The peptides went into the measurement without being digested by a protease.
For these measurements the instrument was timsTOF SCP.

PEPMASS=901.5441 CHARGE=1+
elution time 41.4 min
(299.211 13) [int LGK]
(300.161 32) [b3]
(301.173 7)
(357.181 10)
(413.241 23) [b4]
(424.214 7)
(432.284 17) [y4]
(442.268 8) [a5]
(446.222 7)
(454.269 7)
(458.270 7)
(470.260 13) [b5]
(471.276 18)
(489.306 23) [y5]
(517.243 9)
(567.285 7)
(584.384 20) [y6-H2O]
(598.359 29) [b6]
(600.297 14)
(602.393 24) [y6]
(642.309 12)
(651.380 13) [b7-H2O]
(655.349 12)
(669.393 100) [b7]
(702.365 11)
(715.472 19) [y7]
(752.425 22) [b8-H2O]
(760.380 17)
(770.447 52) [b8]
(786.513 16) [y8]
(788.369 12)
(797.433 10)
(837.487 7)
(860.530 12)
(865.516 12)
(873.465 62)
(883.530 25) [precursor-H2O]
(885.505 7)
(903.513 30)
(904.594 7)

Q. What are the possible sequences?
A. DALLGKATI [99%]

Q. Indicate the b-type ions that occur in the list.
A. b3, b4, b5, b6, b7 and b8.

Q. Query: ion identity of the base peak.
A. At m/z 669.393: b7, corresponding to the first 7 residues (DALLGKA), charge 1+.